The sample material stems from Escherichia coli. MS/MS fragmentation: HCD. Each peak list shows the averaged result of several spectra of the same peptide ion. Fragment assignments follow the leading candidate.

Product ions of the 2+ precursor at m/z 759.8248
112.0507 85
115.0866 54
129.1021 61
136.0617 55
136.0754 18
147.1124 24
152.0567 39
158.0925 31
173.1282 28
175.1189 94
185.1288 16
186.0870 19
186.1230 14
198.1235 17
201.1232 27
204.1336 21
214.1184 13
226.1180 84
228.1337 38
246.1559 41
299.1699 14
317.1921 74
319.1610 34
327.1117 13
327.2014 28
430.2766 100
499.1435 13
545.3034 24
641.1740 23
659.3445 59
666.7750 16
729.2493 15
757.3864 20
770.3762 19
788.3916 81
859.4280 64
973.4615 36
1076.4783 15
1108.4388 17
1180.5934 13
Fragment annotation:
- 175.1189: y1
- 246.1559: y2
- 317.1921: y3
- 430.2766: y4
- 545.3034: y5
- 659.3445: y6
- 788.3916: y7
- 859.4280: y8
- 973.4615: y9
- 1076.4783: y10
- 158.0925: y1-NH3
- 770.3762: y7-H2O
- 185.1288: int(IA)
- 186.0870: int(NA)
- 198.1235: int(PQ-CO)
- 226.1180: int(PQ)
Rank 1: NCPQCNAENDIAAR
Probability correct: 0.99
Could also be: none close
Mods: none
Formula: C58H95N21O23S2
Cleavages seen: 10 of 13
Protein match: Putative DNA repair helicase RadD (radD, P33919)
Order not fixed by the main ion series: N1-Q4